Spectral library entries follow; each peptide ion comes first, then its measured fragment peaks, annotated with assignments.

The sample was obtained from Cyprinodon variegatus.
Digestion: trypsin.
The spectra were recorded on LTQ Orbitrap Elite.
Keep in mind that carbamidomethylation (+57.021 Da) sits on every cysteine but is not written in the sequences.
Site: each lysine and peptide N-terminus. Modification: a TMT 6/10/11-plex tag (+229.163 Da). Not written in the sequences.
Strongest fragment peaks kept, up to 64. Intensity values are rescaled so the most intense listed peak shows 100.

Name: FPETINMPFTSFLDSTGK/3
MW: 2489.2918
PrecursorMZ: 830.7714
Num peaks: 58
101.513 3
110.121 3
120.081 5 imm. F
125.161 3
131.959 3
133.086 4
141.618 3
151.829 3
163.117 3
177.011 3
192.263 4
197.710 3
198.878 3
212.550 3
217.134 9
217.357 3
222.443 4
230.171 10 cleaved tag
238.461 3
253.242 11
286.064 3
290.406 3
368.248 4
377.240 10 b1
380.729 4
429.090 8
433.298 8 y2
443.997 4
459.284 4
522.537 4
534.346 4 y3
535.738 4
556.557 4
578.999 5
621.377 5 y4
704.382 16 b4
736.400 8 y5
778.019 5
817.463 8 b5
843.321 5
849.491 9 y6
891.011 5
904.822 5
931.505 30 b6
987.227 6
1033.904 5
1048.468 6
1062.546 9 b7
1075.308 7
1079.848 5
1180.449 6
1220.504 4
1245.151 5
1321.364 5
1397.643 8
1661.902 100
1896.757 7
1976.211 7
Match confidence: near certain

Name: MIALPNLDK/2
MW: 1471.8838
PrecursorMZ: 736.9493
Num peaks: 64
110.072 6
173.150 7
175.156 3
185.129 3
186.154 7
188.160 6
199.823 3
212.103 10
229.168 3
230.170 100 cleaved tag
245.955 3
251.248 83
253.242 51
255.249 90
255.261 35
257.255 78
257.267 31
259.275 16
325.188 4 LPN internal
333.216 26 a1
343.256 5
348.922 3
361.211 49 b1
376.276 33 y1
429.090 8
440.215 4 PNLD internal
446.268 3
446.298 10 a2
453.490 3
456.341 7
474.295 54 b2
484.042 3
491.303 9 y2
505.731 3
517.338 6 a3
539.951 3
542.020 3
545.332 72 b3
584.999 3
604.390 5 y3
622.576 3
623.380 3
630.423 8 a4
637.398 3
658.417 26 b4
661.366 3
705.235 3
743.195 3
815.482 50 y5
818.858 4
869.513 4 b6
899.905 3
924.395 4
928.570 8 y6
935.541 4
1064.871 4
1161.769 4
1291.088 4
1311.571 5
1317.761 8
1364.418 5
1377.375 4
1461.671 4
1478.439 5
Match confidence: near certain